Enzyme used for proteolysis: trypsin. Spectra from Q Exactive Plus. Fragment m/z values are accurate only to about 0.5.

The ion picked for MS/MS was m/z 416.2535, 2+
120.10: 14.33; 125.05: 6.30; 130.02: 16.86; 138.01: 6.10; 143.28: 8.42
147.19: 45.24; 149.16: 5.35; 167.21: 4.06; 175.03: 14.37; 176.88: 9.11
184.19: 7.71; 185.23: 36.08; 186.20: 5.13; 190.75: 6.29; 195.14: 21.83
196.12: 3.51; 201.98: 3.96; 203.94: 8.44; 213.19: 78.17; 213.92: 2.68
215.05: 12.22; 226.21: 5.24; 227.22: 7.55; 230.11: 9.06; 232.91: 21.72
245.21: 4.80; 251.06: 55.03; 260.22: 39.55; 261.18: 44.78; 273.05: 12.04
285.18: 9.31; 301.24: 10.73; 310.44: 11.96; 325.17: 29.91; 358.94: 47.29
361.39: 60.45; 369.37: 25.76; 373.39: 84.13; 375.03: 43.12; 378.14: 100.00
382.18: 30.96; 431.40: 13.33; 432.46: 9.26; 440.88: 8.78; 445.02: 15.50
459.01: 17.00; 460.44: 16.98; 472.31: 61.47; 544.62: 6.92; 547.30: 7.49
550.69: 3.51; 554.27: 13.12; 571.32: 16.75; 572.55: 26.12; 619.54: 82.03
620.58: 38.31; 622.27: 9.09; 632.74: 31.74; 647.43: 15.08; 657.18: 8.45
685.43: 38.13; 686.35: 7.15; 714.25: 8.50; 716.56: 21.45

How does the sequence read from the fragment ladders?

The precursor m/z of 416.2535 at charge 2+ translates to a neutral mass of 830.492 Da.

y ions in order from the C-terminus, measured from water plus a proton (19.018):
y1 147.19: +128.17 = K/Q
y2 260.22: +113.03 = L/I
y3 373.39: +113.17 = L/I
y4 472.31: +98.92 = V
y5 619.54: +147.23 = F
y6 716.56: +97.02 = P
Whole peptide (MH+) minus the last y ion: 114.94 = D

b series, N-terminal end first, starting from the mass of a proton (1.007):
b2 213.19: +212.18 = a gap that could be D + P, or L/I + V
b ion 685.43: +472.24 = a gap, not read here
Subtract the last b ion from the whole peptide (MH+, less water): 128.06 = K/Q

The assignment is DPFVLLK, and calculation gives its mass as 830.490 Da. Telling L from I or K from Q takes more than these masses.

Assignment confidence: near certain
Explained peaks:
120.10: imm F
147.19: y1
185.23: a2
195.14: b2-H2O
213.19: b2
260.22: y2
310.44: y5²⁺
358.94: y6²⁺
373.39: y3
472.31: y4
619.54: y5
620.58: y5 iso1
685.43: b6
686.35: b6 iso1
716.56: y6